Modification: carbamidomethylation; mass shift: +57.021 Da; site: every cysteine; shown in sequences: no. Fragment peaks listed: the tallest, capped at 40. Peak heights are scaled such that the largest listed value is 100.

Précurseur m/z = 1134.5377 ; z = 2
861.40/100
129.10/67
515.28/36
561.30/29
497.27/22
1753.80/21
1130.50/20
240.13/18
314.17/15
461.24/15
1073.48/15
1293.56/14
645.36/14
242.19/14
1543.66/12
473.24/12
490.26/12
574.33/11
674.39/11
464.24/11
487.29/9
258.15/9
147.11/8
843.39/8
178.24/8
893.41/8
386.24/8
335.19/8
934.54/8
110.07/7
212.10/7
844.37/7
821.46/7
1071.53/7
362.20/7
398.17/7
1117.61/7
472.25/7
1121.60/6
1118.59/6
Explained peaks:
* 147.11 = y1 +K
* 335.19 = y3 +TS
* 464.24 = y4 +E
* 861.40 = y8
* 1073.48 = y10 +PD
* 1130.50 = y11 +G
* 1293.56 = y12 +Y
* 1543.66 = y14 +SY
* 1753.80 = y16 +PL
* 258.15 = b3 +GSI
* 386.24 = b4 +K
* 515.28 = b5 +E
* 129.10 = y1-H2O
* 843.39 = y8-H2O
* 844.37 = y8-NH3
* 240.13 = b3-H2O
* 497.27 = b5-H2O
* 487.29 = a5
* 212.10 = internal-PN
* 242.19 = internal-IK
* 398.17 = internal-PNGE
* 461.24 = internal-PLSY
Match: GSIKEPLSYYGPDPNGEETSK (0.99)
PTMs: none
Elemental formula: C99H150N24O37
Precursor mass error: +0.7 ppm
Backbone bonds with an ion: 11 of 20
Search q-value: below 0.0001
Neutral mass: 2267.061 Da
Residues whose order the peaks leave open: G1-I3, P6-L7, S8-Y9, P12-D13, P14-E17, T19-S20

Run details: Species sampled: Prevotella intermedia ATCC 25611 = DSM 20706. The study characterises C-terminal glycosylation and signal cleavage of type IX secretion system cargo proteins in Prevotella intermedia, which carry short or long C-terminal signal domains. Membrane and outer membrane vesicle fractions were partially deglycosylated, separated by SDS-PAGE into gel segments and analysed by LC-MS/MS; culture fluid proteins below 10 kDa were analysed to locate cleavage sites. The sample: strain: ATCC 25611; medium: brain-heart infusion and tryptic soy broth with hemin, vitamin K and cysteine; time: 24 h growth. Protease for the digest: trypsin. MS used: Orbitrap Fusion Lumos.